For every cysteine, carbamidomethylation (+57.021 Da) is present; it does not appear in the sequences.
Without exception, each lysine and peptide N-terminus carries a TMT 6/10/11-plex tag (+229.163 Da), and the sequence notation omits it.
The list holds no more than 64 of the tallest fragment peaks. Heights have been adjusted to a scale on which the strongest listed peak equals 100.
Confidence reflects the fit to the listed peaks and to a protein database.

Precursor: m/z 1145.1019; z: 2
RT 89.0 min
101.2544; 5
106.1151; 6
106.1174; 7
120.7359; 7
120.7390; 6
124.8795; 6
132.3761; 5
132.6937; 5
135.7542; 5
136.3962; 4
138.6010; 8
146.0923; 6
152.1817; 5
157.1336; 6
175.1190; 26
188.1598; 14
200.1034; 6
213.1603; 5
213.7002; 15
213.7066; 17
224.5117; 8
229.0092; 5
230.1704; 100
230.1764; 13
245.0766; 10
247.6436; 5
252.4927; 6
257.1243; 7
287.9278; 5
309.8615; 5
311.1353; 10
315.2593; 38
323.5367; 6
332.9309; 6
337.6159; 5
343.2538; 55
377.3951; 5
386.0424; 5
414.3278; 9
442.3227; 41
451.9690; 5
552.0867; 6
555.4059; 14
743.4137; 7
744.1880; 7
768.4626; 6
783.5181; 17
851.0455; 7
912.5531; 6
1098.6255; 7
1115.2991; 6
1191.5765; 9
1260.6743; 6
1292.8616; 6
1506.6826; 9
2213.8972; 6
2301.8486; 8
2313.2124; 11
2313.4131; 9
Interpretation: IVILDEADSMTEGAQQALR, very likely, 90%
Elemental formula: C94[13C]4H166N25[15N]O34S | Theoretical neutral mass: 2288.1885 Da | Precursor error: +0.3 ppm | Cleavages seen: 8 of 18 | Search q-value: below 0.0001 | Organism: Drosophila melanogaster | Observed mass: 2288.189 Da
Fragment ions: 175.12 (y1), 230.17 (cleaved tag), 257.12 (int(GAQ)), 315.26 (a1), 343.25 (b1), 414.33 (a2), 442.32 (b2), 555.41 (b3), 743.41 (y7), 783.52 (b5), 912.55 (b6), 1098.63 (b8), 1191.58 (y11), 1506.68 (y14)

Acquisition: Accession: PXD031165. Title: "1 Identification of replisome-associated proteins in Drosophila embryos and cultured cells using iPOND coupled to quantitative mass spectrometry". Sample from Drosophila melanogaster. Sample conditions: material: whole embryos; time: 3-5 h after egg laying (post-MZT); extract: iPOND streptavidin pull-down of EdU-labelled nascent chromatin; multiplexed conditions: EdU pulse and thymidine chase replicates. Digest: trypsin. The method of fragmentation was HCD.